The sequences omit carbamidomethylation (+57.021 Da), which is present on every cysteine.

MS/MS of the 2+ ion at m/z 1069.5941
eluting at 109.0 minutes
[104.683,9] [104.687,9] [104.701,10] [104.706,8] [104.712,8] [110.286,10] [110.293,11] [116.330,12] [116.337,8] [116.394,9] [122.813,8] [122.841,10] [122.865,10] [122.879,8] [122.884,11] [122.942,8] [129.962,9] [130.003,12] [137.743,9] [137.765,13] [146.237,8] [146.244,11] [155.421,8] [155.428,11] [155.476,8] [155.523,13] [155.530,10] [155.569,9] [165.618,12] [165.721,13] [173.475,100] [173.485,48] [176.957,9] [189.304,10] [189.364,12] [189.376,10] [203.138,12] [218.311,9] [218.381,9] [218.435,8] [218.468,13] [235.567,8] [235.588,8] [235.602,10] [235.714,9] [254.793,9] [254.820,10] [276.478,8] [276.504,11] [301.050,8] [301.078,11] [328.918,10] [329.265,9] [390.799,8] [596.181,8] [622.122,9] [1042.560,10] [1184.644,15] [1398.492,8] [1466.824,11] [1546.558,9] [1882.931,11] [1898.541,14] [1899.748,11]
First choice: TLDADLVILAAGVSPNTQLAR
Posterior probability: 60%
Close rivals: -
Precursor neutral mass: 2137.174 Da
Matched peaks: 1184.644 (y12), 1042.560 (y10)

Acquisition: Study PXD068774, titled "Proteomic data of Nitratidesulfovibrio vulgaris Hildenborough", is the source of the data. The sample under study is from Nitratidesulfovibrio vulgaris str. Hildenborough. Experimental condition: strain: Hildenborough DSM 644; material: whole cell pellet; treatment: no sulfamethoxazole; dose: 0 µM; medium: hydrogen, acetate, sulfate; time: day 31, late stationary phase; extract: tryptic digest of crude extract. Peptides were produced with trypsin as the protease. The measurements used Orbitrap Fusion as the mass spectrometer and HCD for fragmentation.